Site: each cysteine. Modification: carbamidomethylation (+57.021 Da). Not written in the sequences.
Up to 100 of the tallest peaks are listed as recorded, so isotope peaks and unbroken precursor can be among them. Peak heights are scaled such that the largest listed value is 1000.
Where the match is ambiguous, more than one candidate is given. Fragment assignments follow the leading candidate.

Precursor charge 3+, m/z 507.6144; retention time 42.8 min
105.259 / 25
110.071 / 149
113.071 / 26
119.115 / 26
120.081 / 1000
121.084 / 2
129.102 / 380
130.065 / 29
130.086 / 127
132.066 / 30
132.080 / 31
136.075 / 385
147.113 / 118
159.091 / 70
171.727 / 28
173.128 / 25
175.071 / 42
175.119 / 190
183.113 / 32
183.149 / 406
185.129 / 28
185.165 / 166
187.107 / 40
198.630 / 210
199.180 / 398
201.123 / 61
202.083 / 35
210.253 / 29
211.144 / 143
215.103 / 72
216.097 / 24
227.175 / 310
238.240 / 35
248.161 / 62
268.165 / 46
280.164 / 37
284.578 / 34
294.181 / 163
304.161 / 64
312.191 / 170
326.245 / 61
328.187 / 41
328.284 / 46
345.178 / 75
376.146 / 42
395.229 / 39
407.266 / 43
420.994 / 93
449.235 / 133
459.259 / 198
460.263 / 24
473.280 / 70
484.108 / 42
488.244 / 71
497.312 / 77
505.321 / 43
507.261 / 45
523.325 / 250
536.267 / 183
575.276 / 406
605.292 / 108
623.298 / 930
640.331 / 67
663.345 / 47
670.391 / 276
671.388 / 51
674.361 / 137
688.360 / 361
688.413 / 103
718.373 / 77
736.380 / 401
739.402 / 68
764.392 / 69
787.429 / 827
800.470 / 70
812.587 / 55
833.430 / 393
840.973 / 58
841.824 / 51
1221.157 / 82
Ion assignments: 147.113 [y_1]; 248.161 [y_2]; 449.235 [y_4]; 536.267 [y_5]; 623.298 [y_6]; 736.380 [y_7]; 833.430 [y_8]; 129.102 [y_1-H2O]; 130.086 [y_1-NH3]; 345.178 [y_3-NH3]; 605.292 [y_6-H2O]; 718.373 [y_7-H2O]; 688.360 [y_13-NH3^2]; 523.325 [b_5-H2O]; 670.391 [b_6-H2O]; 173.128 [internal LS-CO]; 175.071 [internal SS]; 183.113 [internal LS-H2O]; 183.149 [internal PL-CO]; 201.123 [internal LS]; 202.083 [internal SN]; 211.144 [internal PL]; 216.097 [internal NT]; 294.181 [internal TPL-H2O]; 312.191 [internal TPL]; 376.146 [internal SSSN]; 459.259 [internal PLTF]; 120.081 [Imm-F]; 121.084 [Imm-F+i]; 460.263 [internal PLTF+i]
Shortlist:
#1 KTPLTFPLSSSNTK: 0.99
Mods: none; Bond coverage: 7 of 13; Protein match: Putative programmed cell death 6-interacting protein (A0A3Q0KIV9); Organism: Schistosoma mansoni; Residues whose order the peaks leave open: K1-F6, S11-N12

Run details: This one is from Schistosoma mansoni. Conditions of this sample: material: esophageal fragment of adult worm; time: adult, 45 days after mouse infection. The proteins had been digested by trypsin. Instrument used: Q Exactive HF.